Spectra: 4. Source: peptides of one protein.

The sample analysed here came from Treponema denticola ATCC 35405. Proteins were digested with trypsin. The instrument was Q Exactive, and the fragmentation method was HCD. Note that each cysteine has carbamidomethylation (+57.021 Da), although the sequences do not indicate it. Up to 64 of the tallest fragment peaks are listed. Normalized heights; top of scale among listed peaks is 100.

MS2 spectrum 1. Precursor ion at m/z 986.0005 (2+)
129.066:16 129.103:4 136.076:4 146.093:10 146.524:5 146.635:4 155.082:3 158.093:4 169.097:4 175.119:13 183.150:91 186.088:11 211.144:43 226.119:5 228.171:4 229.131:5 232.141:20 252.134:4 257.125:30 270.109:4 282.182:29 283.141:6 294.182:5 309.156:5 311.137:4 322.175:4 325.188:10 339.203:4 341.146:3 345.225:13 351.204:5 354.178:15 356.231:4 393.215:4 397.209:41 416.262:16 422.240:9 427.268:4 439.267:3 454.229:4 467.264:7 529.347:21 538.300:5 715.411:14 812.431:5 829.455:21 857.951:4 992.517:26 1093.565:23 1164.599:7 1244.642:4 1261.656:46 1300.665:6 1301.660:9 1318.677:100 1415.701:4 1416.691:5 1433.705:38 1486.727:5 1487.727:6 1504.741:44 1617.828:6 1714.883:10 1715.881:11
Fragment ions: y_13+ 1318.677 | PI-CO internal 183.150 | y_12+ 1261.656 | y_15+ 1504.741 | PI internal 211.144 | PIAD internal 397.209 | y_14+ 1433.705 | b_3+ 257.125 | PIA internal 282.182 | y_9+ 992.517 | y_10+ 1093.565 | y_5+ 529.347 | y_8+ 829.455 | y_2+ 232.141 | b_2+ 129.066 | y_4+ 416.262 | b_4+ 354.178 | y_7+ 715.411 | y_3+ 345.225 | y_1+ 175.119 | y_17+ iso1 1715.881 | GQ internal 186.088 | y_17+ 1714.883 | y_13-NH3+ 1301.660 | y_11+ 1164.599 | b_5+ 467.264 | y_16+ 1617.828 | GQP internal 283.141 | y_15-NH3+ 1487.727 | y_13-H2O+ 1300.665 | QP internal 226.119 | a_3+ 229.131 | y_8-NH3+ 812.431 | y_15-H2O+ 1486.727 | b_6+ 538.300 | QPI internal 339.203 | PA internal 169.097 | PIADG internal 454.229 | Y immonium 136.076 | y_1-NH3+ 158.093 | DGP internal 270.109 | y_17++ 857.951 | y_14-H2O+ 1415.701 | a_5+ 439.267 | ADGP internal 341.146 | GP internal 155.082
Top candidate: AGQPIADGPATYNGELALGR [0.99]

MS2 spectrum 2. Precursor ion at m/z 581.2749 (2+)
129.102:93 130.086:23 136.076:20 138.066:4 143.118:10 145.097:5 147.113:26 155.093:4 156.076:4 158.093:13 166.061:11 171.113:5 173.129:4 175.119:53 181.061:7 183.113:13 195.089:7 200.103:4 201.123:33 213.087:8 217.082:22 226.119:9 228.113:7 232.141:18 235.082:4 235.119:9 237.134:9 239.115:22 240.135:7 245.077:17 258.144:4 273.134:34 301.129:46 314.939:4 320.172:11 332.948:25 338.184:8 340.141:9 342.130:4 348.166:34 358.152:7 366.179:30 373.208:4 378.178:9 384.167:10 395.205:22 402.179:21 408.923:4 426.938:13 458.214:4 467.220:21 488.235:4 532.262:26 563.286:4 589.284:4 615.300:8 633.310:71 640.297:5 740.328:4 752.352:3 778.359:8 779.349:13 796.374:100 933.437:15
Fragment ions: y_6+ 796.374 | y_5+ 633.310 | y_1+ 175.119 | HY internal 301.129 | b_3-H2O+ 348.166 | HY-CO internal 273.134 | a_2+ 201.123 | b_3+ 366.179 | y_4+ 532.262 | TH internal 239.115 | y_3+ 395.205 | HYT internal 402.179 | y_7++ 467.220 | Y immonium 136.076 | y_2+ 232.141 | y_7+ 933.437 | y_1-NH3+ 158.093 | y_6-NH3+ 779.349 | HYT-H2O internal 384.167 | VH internal 237.134 | y_3-NH3+ 378.178 | y_6-H2O+ 778.359 | a_3+ 338.184 | y_5-H2O+ 615.300 | HYG internal 358.152 | y_7-H2O++ 458.214
Top candidate: EVHYTHYGR [0.99]

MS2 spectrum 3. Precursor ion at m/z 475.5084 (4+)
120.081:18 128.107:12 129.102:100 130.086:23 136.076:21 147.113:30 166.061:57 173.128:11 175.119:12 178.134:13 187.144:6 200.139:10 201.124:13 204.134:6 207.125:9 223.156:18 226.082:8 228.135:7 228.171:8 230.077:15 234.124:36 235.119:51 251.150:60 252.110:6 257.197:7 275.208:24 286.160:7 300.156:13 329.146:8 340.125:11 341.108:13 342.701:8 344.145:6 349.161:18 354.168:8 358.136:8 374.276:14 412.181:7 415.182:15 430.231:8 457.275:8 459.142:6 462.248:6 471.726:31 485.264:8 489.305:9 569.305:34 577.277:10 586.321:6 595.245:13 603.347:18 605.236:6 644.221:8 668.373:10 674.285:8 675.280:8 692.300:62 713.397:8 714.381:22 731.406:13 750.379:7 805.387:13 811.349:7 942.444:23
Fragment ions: y_1-H2O+ 129.102 | PHNIDD internal 692.300 | b_2+ 251.150 | b_8++ 471.726 | y_1+ 147.113 | y_2+ 275.208 | y_1-NH3+ 130.086 | b_8+ 942.444 | y_6-NH3+ 714.381 | a_2+ 223.156 | PHN internal 349.161 | y_5+ 603.347 | y_3+ 374.276 | b_5++ 300.156 | y_6+ 731.406 | PHNID internal 577.277 | y_4+ 489.305 | QND internal 358.136 | y_6-H2O+ 713.397 | NDV internal 329.146 | b_4+ 485.264 | y_2-H2O+ 257.197 | PHNI internal 462.248 | IDD internal 344.145 | y_5-NH3+ 586.321
Top candidate: IHPHNIDDLIQNDVKK [0.99]

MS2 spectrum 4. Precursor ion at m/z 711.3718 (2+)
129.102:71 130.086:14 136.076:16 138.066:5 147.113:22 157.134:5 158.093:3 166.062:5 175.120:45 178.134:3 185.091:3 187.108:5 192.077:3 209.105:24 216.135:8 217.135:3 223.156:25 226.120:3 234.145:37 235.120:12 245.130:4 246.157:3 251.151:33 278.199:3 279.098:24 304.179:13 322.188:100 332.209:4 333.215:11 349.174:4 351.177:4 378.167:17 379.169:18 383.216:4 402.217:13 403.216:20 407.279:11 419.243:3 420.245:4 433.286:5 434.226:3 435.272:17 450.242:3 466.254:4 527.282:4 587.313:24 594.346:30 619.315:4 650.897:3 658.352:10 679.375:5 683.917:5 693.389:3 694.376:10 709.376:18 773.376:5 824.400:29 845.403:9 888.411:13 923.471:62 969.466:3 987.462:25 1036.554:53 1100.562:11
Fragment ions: b_3+ 322.188 | y_8-CH4SO+ 923.471 | y_9-CH4SO+ 1036.554 | y_1+ 175.120 | y_5-CH4SO+ 594.346 | y_7-CH4SO+ 824.400 | y_8+ 987.462 | y_10-CH4SO++ 587.313 | y_6-CH4SO+ 709.376 | b_4+ 435.272 | y_7+ 888.411 | b_3-H2O+ 304.179 | y_9+ 1100.562 | a_4+ 407.279 | y_5+ 658.352 | p-CH4SO++ 679.375 | a_2+ 157.134 | y_6+ 773.376 | y_10++ 619.315 | y_4-CH4SO+ 466.254 | y_3+ 383.216 | y_2+ 246.157 | y_1-NH3+ 158.093 | y_8-H2O+ 969.466
Top candidate: LAHLVDDKM(+15.99)HAR [0.99]

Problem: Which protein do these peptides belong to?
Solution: DNA-directed RNA polymerase subunit beta (rpoB, Q73JJ7).

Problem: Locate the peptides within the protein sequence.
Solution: IHPHNIDDLIQNDVKK (262-277), EVHYTHYGR (507-515), AGQPIADGPATYNGELALGR (734-753), LAHLVDDKMHAR (1036-1047).

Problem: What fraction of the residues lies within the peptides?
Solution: 5% of the sequence (57 out of 1167 residues).